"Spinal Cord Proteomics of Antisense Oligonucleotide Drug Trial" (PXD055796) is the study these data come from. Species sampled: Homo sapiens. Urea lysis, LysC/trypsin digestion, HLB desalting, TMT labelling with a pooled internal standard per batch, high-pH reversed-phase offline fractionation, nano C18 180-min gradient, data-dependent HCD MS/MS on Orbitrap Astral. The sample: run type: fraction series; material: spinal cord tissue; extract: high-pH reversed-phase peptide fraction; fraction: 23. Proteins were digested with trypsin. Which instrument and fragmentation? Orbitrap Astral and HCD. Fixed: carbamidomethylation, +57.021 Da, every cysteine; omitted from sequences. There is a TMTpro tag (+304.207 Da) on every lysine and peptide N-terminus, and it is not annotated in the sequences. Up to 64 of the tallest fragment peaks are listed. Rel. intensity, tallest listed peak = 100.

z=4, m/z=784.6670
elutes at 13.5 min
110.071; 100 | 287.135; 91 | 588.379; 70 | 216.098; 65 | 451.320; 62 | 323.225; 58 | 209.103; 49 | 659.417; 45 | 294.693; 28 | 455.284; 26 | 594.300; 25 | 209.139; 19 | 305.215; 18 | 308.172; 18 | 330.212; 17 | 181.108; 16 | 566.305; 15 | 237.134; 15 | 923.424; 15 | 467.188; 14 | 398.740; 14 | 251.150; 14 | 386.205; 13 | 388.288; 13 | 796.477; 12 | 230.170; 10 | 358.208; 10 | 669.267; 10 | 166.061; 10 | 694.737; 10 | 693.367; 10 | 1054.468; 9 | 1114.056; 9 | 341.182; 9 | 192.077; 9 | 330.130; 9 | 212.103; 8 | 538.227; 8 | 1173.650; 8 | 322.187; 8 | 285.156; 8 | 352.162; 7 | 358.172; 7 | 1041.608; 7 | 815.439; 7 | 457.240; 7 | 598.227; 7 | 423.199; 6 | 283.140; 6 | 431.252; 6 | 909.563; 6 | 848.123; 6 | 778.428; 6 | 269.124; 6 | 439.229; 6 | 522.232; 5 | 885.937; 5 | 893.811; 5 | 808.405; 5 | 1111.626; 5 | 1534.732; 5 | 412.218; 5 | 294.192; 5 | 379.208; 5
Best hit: TNAVAHVDDMPNALSALSDLHAHK (confidence 90%)
Mods: only the fixed ones
Precursor error: -1.2 ppm
Share of listed intensity explained: 46%
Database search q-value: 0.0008
Source protein: Hemoglobin subunit alpha (HBA1, P69905)
Position in protein: 68-91
Protein's organism: Homo sapiens
Stretches of unproven order: T1-L17, S18-D19
What each peak is: 110.071: immonium H | 283.140: internal PNA | 285.156: internal NAV | 294.693: y2²⁺ | 305.215: tag ion | 308.172: internal VAH | 322.187: internal LHA | 330.130: internal VDD | 330.212: y3²⁺ | 352.162: internal HVD | 379.208: internal AVAH | 386.205: internal NALS | 398.740: y4²⁺ | 423.199: internal AHVD | 451.320: y1 | 455.284: y5²⁺ | 467.188: internal HVDD | 588.379: y2 | 659.417: y3 | 796.477: y4 | 909.563: y5 | 1111.626: y7 | 1114.056: b19²⁺